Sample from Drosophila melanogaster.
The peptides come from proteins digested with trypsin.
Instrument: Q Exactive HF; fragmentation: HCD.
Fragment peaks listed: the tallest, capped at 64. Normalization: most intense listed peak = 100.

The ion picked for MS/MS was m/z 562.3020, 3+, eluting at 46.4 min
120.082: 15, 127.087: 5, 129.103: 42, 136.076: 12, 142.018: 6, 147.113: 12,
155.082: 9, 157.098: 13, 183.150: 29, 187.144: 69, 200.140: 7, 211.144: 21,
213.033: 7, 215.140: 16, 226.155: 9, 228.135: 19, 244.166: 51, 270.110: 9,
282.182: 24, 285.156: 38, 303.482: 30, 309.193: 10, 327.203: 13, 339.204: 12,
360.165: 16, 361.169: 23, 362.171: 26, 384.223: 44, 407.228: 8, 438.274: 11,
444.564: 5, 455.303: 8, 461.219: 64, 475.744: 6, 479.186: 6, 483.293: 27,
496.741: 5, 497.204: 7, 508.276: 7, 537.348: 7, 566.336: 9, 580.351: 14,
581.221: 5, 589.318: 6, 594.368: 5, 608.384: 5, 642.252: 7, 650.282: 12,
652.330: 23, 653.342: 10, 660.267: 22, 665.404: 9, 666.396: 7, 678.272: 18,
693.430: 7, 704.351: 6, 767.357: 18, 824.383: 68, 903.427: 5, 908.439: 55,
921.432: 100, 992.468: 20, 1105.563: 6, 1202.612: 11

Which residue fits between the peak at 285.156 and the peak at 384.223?
Gap of 99.067 observed, consistent with residue mass 99.068 for valine (V).

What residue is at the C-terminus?
Lysine, symbol K.

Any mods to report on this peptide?
No reportable modification.

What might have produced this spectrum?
{"GVQVVPIAPGDGSTYPK": "99%"}

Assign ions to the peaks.
127.087 is int. PG-CO | 129.103 is a2 | 136.076 is imm Y | 147.113 is y1 | 155.082 is int. PG | 157.098 is b2 | 183.150 is int. PI-CO | 200.140 is int. VQ-CO | 211.144 is int. PI | 226.155 is y2-H2O | 228.135 is int. VQ | 244.166 is y2 | 270.110 is int. PGD | 282.182 is int. PIA | 285.156 is b3 | 327.203 is int. VQV | 339.204 is int. IAPG | 362.171 is int. TYP | 384.223 is b4 | 407.228 is y3 | 461.219 is y9++ | 483.293 is b5 | 496.741 is y10++ | 508.276 is y4 | 580.351 is b6 | 652.330 is y6 | 693.430 is b7 | 767.357 is y7 | 824.383 is y8 | 903.427 is y9-H2O | 921.432 is y9 | 992.468 is y10 | 1105.563 is y11 | 1202.612 is y12

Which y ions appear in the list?
y1, y2, y3, y4, y6, y7, y8, y9, y10, y11 and y12.